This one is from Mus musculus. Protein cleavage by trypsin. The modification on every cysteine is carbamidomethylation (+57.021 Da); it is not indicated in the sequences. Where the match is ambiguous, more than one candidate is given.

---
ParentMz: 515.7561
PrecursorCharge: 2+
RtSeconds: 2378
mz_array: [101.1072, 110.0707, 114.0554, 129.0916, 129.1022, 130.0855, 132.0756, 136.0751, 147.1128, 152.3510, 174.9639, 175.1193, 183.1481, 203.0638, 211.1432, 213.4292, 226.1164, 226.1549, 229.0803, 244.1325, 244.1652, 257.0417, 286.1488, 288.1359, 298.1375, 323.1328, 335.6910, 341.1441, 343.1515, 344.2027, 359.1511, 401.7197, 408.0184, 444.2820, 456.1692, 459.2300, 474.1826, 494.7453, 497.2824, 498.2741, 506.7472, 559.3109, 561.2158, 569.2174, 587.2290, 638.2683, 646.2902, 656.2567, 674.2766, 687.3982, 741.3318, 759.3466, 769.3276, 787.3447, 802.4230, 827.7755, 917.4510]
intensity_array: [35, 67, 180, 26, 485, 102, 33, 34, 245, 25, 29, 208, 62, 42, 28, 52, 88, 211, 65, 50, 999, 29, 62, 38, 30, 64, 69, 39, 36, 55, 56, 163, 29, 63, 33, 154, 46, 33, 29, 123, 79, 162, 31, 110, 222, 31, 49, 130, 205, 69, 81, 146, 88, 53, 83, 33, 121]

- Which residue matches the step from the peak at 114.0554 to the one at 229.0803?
  gap=115.0249; residue=aspartate (D); residue mass=115.0269

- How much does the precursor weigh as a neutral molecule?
  1029.498 Da, calculated as (m/z − 1.00728) × 2.

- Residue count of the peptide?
  Residue count: 9.

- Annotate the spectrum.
  - 244.1652: y2
- 129.1022: y1-18
- 147.1128: y1
- 587.2290: b5
- 226.1549: y2-18
- 114.0554: b1
- 401.7197: y7^2
- 559.3109: y5
- 459.2300: y8^2
- 759.3466: a7
- 656.2567: b6-18
- 917.4510: y8
- 569.2174: b5-18
- 130.0855: y1-17
- 769.3276: b7-18
- 802.4230: y7
- 506.7472: parent-18^2
- 687.3982: y6
- 335.6910: y6-17^2
- 229.0803: b2
- 444.2820: y4
- 183.1481: internal LP-28
- 344.2027: y6^2
- 787.3447: b7
- 474.1826: internal DDKD
- 203.0638: internal DS
- 101.1072: immonium K
- 211.1432: internal LP

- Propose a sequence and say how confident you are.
  [Acetyl]-ADDKDSLPK (almost certain, 99%)

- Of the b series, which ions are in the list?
  b1, b2, b5 and b7.

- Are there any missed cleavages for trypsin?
  The missed-cleavage count is 1, with no cut after K4.

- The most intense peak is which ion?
  That peak, m/z 244.1652, is y2: the last 2 residues (PK), charge 1+.

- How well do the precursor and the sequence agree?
  m/z calculated: 515.7562. Resulting error: -0.2 ppm.